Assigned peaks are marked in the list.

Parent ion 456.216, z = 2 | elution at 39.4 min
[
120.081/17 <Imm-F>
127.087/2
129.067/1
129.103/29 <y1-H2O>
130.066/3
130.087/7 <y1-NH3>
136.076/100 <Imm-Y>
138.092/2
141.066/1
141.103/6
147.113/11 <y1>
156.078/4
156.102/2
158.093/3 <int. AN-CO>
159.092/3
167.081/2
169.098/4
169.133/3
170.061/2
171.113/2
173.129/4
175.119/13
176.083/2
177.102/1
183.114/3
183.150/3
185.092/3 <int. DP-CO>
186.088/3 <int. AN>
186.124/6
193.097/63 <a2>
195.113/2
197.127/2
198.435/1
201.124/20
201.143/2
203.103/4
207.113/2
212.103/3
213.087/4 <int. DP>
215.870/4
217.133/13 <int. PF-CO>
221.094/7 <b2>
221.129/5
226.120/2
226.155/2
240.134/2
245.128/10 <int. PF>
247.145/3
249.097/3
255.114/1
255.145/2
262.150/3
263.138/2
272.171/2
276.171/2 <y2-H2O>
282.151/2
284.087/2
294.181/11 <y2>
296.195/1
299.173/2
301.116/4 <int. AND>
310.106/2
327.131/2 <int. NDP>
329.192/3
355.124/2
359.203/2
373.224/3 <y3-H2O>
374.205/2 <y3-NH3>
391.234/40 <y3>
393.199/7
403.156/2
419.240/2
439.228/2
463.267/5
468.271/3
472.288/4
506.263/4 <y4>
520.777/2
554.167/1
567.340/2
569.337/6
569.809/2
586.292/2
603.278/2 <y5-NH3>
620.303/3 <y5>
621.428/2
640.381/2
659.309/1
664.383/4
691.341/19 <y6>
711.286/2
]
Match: GYANDPFK (99%)
Monoisotopic mass: 910.4185 Da
Intensity explained: 64%
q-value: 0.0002
Precursor neutral mass: 910.417 Da
Residues the ladder does not order: G1-Y2

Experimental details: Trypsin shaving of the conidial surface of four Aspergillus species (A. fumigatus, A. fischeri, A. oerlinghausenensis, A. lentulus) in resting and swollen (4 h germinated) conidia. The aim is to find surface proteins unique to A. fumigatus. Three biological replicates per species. Proteins were cut into peptides with trypsin. The peptides were measured on Q Exactive HF.